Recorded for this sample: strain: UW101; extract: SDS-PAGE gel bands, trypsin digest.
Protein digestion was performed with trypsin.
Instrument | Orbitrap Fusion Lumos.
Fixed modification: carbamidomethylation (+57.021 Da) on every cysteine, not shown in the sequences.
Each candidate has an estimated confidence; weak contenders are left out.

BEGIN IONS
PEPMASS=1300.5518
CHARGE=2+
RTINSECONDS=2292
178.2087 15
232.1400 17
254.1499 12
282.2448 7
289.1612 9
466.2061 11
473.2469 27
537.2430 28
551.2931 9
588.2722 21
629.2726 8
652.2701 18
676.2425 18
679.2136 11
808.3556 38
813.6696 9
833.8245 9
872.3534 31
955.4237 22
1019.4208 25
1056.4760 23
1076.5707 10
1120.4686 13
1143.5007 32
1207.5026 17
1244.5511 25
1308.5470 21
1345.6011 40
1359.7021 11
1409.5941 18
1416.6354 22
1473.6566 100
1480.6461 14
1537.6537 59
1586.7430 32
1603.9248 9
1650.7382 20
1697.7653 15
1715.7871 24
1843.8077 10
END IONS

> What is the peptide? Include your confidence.
GTICNM[+15.9949]GAEIGATTSTFGYDASM[+15.9949]GR - 0.99

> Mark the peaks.
1473.6566 (y15-CH4SO), 1537.6537 (y15), 1345.6011 (y13-CH4SO), 808.3556 (y8-CH4SO), 1143.5007 (y11-CH4SO), 1586.7430 (y16-CH4SO), 872.3534 (y8), 537.2430 (y5), 473.2469 (y5-CH4SO), 1244.5511 (y12-CH4SO), 1019.4208 (y9), 1715.7871 (y17-CH4SO), 1056.4760 (y10-CH4SO), 1416.6354 (y14-CH4SO), 955.4237 (y9-CH4SO), 1308.5470 (y12), 588.2722 (y6-CH4SO), 1650.7382 (y16), 1409.5941 (y13), 676.2425 (b6-NH3), 652.2701 (y6), 1207.5026 (y11), 232.1400 (y2), 1480.6461 (b15), 1120.4686 (b11), 254.1499 (b3-H2O), 466.2061 (y4), 629.2726 (b6-CH4SO)